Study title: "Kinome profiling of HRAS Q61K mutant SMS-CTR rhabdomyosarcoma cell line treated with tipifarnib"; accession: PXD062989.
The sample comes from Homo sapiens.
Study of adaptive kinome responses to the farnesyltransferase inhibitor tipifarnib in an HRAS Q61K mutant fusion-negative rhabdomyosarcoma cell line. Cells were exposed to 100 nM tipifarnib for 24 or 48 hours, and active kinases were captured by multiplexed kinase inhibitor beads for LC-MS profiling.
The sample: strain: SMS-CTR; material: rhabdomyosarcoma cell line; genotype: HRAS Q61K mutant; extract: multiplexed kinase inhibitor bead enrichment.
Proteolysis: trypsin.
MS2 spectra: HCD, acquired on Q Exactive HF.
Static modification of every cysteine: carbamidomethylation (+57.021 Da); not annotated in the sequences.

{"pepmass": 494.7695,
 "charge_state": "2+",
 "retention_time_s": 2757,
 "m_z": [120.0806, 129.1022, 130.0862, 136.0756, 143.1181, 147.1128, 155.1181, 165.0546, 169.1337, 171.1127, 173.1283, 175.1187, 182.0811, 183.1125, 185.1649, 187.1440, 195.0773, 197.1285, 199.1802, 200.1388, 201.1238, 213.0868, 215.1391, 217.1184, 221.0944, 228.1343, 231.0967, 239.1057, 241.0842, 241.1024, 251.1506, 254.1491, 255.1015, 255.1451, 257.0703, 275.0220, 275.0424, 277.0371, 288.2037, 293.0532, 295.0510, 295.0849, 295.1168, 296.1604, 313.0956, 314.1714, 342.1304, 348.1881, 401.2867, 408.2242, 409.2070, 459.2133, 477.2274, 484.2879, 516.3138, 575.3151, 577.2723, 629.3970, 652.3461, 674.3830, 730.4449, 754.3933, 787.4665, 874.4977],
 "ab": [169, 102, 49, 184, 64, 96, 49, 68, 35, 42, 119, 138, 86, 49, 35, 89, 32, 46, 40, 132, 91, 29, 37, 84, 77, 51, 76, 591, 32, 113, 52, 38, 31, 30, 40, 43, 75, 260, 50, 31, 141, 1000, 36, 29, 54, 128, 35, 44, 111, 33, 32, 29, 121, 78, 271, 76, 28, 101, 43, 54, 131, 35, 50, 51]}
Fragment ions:
mz,ion
175.1187,y1 +R
288.2037,y2 +L
401.2867,y3 +I
516.3138,y4 +D
629.3970,y5 +I
730.4449,y6 +T
241.0842,b2-H2O
342.1304,b3-H2O
231.0967,a2
Ranking:
* EETIDILR - 99%
Mods: none | Calculated mass: 987.5237 Da | Precursor error: +0.8 ppm | Cleavages seen: 6 of 7 | Protein's organism: Homo sapiens | Observed mass: 987.524 Da | Residues whose order the peaks leave open: none